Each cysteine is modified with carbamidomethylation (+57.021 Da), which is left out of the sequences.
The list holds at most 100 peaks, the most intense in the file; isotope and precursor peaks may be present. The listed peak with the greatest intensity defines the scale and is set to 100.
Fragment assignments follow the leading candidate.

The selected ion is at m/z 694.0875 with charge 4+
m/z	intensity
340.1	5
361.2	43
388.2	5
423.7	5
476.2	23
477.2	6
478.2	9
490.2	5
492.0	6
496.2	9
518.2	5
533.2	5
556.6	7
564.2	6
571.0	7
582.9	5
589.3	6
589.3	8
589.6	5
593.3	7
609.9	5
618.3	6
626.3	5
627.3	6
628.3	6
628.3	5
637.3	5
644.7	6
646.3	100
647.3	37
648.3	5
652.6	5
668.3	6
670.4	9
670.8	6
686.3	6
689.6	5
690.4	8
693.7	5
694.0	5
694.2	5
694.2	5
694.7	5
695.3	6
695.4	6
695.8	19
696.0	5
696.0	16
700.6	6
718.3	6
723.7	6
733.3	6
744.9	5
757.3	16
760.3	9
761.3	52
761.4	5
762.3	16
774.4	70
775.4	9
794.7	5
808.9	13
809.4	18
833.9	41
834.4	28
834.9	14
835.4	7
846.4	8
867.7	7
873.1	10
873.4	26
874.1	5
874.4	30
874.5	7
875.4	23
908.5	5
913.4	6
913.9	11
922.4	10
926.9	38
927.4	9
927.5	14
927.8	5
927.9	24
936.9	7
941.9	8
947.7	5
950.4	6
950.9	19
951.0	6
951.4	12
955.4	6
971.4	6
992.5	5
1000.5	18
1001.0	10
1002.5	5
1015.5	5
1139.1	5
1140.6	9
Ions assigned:
- 361.2: y2
- 476.2: y3
- 589.3: y4
- 646.3: y5
- 774.4: y6
- 809.4: y12(2+)
- 950.9: y14(2+)
- 873.4: y21(3+)
- 496.2: b5
- 593.3: b6
- 690.4: b7
- 761.3: b8
- 874.4: b9
- 971.4: b10
- 833.9: b15(2+)
- 926.9: b16(2+)
- 1000.5: b17(2+)
- 757.3: y6-NH3
- 478.2: b5-H2O
- 1140.6: b20-H2O(2+)
- 846.4: a9
- 760.3: y11(2+) or y18(3+)
- 477.2: y3 iso1
- 647.3: y5 iso1
- 775.4: y6 iso1
Peptide call: GVDSHPPALPWPHFQWFQGLDWR (prob. 0.99)
PTMs: none
Theoretical neutral mass: 2772.3350 Da
Mass error: -5.1 ppm
Share of listed intensity explained: 52%
Bonds covered: 15 of 22
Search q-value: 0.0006
Source protein: Cytochrome c1, heme protein (P20114)
Location: 1-23
Neutral mass: 2772.321 Da
Residues the ladder does not order: G1-V2, D3-H5, P12-Q15, W22-R23

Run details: Source organism: Euglena gracilis. The proteins were cleaved with trypsin. Fragment m/z values are accurate only to about 0.5.